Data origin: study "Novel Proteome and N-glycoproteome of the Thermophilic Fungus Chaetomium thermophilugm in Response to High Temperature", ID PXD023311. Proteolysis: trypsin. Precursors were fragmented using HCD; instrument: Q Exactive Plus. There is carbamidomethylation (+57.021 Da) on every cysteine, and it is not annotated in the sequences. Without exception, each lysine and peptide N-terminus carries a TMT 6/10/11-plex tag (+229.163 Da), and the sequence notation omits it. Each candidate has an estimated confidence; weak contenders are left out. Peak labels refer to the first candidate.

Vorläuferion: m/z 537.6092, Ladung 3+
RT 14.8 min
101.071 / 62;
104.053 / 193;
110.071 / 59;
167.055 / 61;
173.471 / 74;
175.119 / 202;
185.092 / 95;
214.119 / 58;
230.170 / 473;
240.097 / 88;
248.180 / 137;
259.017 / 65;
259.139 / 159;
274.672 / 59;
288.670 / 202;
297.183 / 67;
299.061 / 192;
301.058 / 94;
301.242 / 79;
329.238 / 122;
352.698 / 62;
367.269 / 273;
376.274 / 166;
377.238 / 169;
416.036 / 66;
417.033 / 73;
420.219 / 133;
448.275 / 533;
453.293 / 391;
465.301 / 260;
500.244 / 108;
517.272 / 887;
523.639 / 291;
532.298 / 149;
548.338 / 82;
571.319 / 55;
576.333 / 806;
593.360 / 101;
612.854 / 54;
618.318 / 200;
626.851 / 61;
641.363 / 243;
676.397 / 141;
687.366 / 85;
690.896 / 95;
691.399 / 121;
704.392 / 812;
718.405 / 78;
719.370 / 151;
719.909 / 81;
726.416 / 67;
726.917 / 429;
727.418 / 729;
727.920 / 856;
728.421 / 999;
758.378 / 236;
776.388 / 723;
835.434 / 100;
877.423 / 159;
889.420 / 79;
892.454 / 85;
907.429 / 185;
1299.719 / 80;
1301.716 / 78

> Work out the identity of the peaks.
y1 +R 175.12, y4 +SSA 420.22, y5 +P 517.27, y5^2+ 259.14, y6 +T 618.32, y7 +T 719.37, y8 +G 776.39, y9 +M 907.43, b1 +F 377.24, b2 +A 448.28, b3 +Q 576.33, b4 +Q 704.39, b5 +M 835.43, b6 +G 892.45, y5-NH3 500.24, y8-H2O 758.38, y9-H2O 889.42, b4-NH3 687.37, a3 548.34, a4 676.40, internal-PS 185.09, imm(Q) 101.07, imm(M) 104.05, intact tag 230.17

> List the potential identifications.
FAQQMGTTPSSAR (confidence 0.99)

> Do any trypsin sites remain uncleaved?
None.

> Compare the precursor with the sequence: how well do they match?
The deviation from the calculated m/z of 537.6101 is -1.7 ppm.

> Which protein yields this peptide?
RNA-binding protein VTS1 (CTHT_0027430, G0S749, Chaetomium thermophilum), residues 234 to 246.

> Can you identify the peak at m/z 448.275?
The peak at m/z 448.275 belongs to b2, i.e. the first 2 residues (FA), charge 1+.